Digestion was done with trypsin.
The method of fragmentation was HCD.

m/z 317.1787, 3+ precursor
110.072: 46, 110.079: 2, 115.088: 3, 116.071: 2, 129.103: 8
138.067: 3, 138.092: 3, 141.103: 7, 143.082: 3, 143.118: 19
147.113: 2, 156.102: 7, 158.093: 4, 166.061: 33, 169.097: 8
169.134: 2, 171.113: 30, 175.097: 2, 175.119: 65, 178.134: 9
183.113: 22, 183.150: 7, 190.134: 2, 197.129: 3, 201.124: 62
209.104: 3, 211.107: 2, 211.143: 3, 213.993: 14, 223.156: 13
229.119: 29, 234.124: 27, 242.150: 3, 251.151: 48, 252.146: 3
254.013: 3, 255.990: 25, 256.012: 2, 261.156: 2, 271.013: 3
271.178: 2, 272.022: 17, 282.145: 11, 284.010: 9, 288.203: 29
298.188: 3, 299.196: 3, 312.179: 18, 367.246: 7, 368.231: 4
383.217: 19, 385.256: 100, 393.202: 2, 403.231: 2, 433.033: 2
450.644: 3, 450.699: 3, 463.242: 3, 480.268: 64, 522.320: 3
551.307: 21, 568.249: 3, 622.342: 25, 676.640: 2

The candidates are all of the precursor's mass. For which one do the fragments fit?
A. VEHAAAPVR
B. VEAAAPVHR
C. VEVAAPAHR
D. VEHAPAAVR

C, sequence VEVAAPAHR.

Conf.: 0.99
Explained peaks: 175.119 y1, 480.268 y4, 201.124 a2, 110.072 Imm-H, 171.113 VA internal, 229.119 b2, 622.342 y6, 551.307 y5, 143.118 VA-CO internal, 383.217 y3, 312.179 y2, 169.097 AP internal, 141.103 AP-CO internal, 158.093 y1-NH3, 143.082 AA internal, 463.242 y4-NH3, 209.104 AH internal, 242.150 VAA internal, 115.088 AA-CO internal, 211.107 b2-H2O